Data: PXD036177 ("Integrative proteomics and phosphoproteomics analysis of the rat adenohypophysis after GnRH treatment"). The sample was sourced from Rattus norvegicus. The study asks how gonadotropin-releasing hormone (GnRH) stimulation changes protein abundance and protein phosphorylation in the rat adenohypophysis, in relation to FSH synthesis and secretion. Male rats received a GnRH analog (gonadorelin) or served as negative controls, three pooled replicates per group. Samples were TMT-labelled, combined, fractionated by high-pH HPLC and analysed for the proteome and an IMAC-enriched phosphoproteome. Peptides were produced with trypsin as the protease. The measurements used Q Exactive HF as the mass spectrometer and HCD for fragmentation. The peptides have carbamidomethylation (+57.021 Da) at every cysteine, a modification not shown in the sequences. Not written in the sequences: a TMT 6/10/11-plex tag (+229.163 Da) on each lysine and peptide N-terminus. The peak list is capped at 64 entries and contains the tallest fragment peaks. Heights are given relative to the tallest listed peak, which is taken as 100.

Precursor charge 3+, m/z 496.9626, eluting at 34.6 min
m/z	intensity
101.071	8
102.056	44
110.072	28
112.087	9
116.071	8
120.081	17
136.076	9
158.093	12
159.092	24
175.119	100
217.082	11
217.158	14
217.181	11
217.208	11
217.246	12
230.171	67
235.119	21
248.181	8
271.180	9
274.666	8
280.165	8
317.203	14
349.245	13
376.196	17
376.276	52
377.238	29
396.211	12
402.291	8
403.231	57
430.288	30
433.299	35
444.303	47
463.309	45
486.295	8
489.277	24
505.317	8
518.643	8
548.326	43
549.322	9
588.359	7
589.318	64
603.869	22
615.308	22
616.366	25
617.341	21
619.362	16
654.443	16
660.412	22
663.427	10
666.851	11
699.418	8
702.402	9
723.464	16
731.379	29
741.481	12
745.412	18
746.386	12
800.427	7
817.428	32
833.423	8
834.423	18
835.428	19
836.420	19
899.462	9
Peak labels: imm. E at 102.056, whole tag at 230.171, y3++ at 274.666, y1 at 376.276, y2 at 433.299, b2 at 444.303, y3 at 548.326, y4 at 619.362, b4 at 654.443, b5-H2O at 723.464, y5-NH3 at 731.379, b5 at 741.481, y6-H2O at 817.428, y6 at 835.428
Best hit: TLPLSEAN(+0.98)GK 99%
PTMs: deamidation on N8; Theoretical neutral mass: 1487.8601 Da; Intensity explained: 32%; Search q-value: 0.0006; Measured neutral mass: 1487.866 Da